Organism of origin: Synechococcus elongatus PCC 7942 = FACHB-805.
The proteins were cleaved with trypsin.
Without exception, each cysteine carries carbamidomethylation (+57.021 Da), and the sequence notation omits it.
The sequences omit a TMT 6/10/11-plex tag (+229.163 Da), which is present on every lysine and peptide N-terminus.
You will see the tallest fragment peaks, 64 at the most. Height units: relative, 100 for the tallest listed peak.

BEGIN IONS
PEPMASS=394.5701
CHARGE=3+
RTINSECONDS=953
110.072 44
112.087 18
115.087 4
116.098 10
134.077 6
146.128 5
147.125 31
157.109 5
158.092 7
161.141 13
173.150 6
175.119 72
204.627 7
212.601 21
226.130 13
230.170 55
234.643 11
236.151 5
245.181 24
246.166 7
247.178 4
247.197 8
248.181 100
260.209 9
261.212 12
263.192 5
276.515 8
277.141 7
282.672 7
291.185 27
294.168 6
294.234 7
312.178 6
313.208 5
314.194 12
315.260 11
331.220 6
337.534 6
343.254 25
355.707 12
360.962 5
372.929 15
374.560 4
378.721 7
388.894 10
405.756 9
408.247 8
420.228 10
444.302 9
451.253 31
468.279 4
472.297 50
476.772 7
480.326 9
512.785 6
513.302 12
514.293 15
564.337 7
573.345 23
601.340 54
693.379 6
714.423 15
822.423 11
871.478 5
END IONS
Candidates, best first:
1. IEEIHRR 99%
Modified residues: only the fixed ones
Monoisotopic mass: 1180.6879 Da
Cleavages seen: 6 of 6
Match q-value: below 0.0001
Source protein: Fructose-1,6-bisphosphate aldolase (cbbA, Q8VW88)
Position in protein: 217-223
Order taken from the database: none
Labelled peaks:
  110.072 imm(H)
  112.087 imm(R-NH3)
  157.109 y1-H2O
  158.092 y1-NH3
  175.119 y1
  226.130 y3-NH3^2
  230.170 tag ion
  234.643 y3^2
  282.672 y4-NH3^2
  291.185 y4^2
  294.168 internal HR
  313.208 y2-H2O
  314.194 y2-NH3
  315.260 a1
  331.220 y2
  343.254 b1
  355.707 y5^2
  388.894 parent-NH3^3
  420.228 y6^2
  444.302 a2
  451.253 y3-NH3
  468.279 y3
  472.297 b2
  564.337 y4-NH3
  573.345 a3
  601.340 b3
  693.379 y5-NH3
  714.423 b4
  822.423 y6-NH3